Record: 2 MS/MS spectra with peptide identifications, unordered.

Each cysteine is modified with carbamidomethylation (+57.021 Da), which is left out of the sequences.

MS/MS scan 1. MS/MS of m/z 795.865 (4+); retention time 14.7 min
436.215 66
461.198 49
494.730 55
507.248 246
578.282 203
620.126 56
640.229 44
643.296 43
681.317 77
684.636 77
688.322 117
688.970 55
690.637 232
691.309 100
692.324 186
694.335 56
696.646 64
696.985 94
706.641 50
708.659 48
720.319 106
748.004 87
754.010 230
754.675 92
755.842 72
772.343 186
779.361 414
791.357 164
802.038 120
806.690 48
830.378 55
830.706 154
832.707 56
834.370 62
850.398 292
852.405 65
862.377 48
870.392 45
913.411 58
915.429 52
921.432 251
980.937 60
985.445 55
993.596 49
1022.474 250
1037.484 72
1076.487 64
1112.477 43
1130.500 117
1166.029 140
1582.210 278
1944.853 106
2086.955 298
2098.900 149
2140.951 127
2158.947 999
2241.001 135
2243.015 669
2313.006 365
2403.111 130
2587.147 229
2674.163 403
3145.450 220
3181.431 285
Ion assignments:
436.215 → y4
507.248 → y5
578.282 → y6
692.324 → y7
779.361 → y8
850.398 → y9
921.432 → y10
1022.474 → y11
461.198 → b6
696.646 → b22^3
2158.947 → b23
720.319 → b23^3
1130.500 → b24^2
754.010 → b24^3
1166.029 → b25^2
830.378 → b27^3
2674.163 → b29
1076.487 → y12-NH3
681.317 → y15-H2O^2
2140.951 → b23-H2O
2243.015 → b24-NH3
2313.006 → b25-H2O
791.357 → p-H2O^4
696.985 → b22^3 M+1
830.706 → b27^3 M+1
Matches:
1) AASSSGASSSSRSNSRAYSASQATAASNAASSSR (confidence 90%)
Modifications: none
Molecular formula: C121H202N46O55
Observed mass: 3179.431 Da

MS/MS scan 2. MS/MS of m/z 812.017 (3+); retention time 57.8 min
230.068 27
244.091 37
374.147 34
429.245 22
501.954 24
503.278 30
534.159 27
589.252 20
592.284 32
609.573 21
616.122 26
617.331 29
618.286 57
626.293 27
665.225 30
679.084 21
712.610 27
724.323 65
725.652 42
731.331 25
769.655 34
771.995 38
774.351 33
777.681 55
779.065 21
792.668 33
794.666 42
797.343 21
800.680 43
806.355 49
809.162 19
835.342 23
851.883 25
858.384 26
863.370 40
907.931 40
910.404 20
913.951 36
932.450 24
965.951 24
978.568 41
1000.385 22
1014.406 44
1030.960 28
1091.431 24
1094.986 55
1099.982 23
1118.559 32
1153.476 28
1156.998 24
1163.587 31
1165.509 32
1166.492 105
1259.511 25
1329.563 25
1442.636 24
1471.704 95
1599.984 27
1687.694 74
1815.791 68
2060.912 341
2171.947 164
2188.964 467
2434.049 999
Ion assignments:
503.278 → y4
910.404 → y7
1471.704 → y11
858.384 → y13^2
907.931 → y14^2
2060.912 → y16
1030.960 → y16^2
2188.964 → y17
1094.986 → y17^2
374.147 → b3
1687.694 → b13
2171.947 → y17-NH3
835.342 → b13-H2O^2
806.355 → p-NH3^3
2434.049 → p
Matches:
1) NMQDMVEDYRNKYEDEINK (confidence 90%)
Modifications: none
Molecular formula: C101H156N28O38S2
Observed mass: 2433.029 Da

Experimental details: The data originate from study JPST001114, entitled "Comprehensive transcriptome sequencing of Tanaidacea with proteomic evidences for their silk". Sampled organism(s): Zeuxo ezoensis. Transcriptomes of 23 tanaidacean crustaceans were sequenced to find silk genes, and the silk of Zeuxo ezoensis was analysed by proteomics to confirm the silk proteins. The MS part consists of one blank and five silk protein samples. Digested with trypsin. The instrument in this experiment was timsTOF Pro.